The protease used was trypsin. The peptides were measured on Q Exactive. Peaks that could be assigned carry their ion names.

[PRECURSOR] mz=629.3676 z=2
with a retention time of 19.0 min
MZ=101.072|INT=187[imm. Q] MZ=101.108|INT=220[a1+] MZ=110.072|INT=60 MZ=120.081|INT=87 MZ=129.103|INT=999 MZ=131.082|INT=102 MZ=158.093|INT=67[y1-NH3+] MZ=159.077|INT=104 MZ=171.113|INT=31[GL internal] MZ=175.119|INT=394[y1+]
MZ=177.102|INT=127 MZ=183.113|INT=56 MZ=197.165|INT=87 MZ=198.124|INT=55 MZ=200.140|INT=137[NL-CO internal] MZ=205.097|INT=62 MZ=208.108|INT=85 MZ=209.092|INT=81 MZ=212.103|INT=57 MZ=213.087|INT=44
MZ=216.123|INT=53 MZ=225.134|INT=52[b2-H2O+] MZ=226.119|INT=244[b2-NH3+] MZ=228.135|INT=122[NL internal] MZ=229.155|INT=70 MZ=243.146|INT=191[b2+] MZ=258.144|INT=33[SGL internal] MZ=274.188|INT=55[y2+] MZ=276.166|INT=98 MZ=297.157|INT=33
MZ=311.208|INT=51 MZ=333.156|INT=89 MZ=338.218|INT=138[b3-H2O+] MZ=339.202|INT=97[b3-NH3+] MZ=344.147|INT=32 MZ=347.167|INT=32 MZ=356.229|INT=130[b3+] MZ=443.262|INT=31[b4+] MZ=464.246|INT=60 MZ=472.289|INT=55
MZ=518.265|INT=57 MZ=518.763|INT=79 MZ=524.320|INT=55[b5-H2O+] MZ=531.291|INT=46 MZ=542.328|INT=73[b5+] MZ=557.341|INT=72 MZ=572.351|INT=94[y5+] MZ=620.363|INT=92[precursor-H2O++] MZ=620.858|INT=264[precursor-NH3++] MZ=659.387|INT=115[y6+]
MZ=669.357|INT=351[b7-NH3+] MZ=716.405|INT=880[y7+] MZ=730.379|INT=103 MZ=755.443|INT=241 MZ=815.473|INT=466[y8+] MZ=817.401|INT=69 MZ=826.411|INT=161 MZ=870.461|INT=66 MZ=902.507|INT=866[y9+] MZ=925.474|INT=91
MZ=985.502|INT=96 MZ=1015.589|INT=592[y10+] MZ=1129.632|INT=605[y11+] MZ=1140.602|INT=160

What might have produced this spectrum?
KNLSVGSGLQVR, confident, 99%

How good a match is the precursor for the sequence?
The error is +0.4 ppm, given a calculated m/z of 629.3673.

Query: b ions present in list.
b2, b3, b4 and b5.